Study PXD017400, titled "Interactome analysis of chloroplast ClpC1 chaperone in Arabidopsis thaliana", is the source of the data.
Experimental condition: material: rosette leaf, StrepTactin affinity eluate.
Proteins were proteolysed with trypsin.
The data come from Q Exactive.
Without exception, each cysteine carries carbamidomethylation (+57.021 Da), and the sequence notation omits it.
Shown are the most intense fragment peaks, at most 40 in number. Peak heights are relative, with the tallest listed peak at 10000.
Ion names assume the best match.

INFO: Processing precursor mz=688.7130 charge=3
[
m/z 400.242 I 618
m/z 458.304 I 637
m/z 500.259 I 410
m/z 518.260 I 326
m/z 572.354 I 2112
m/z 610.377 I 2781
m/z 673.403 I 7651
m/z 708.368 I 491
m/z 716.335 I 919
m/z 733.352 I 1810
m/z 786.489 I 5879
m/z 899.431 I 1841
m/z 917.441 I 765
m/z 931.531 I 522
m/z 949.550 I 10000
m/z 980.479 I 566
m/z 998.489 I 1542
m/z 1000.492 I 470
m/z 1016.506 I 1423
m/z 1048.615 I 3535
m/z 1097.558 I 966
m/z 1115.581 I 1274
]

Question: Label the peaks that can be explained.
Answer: 458.30 [y4+], 572.35 [y5+ +N], 673.40 [y6+ +T], 786.49 [y7+ +I], 949.55 [y8+ +Y], 1048.62 [y9+ +V], 518.26 [b4+], 733.35 [b6+ +NT], 917.44 [b8+ +PS], 1016.51 [b9+ +V], 1115.58 [b10+ +V], 931.53 [y8-H2O+], 500.26 [b4-H2O+], 716.34 [b6-NH3+], 899.43 [b8-H2O+], 998.49 [b9-H2O+], 1097.56 [b10-H2O+]

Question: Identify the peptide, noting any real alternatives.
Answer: LFQENTPSVVYITNLAVR
How sure: 0.99
Runners-up: none found

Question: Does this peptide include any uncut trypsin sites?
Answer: None present.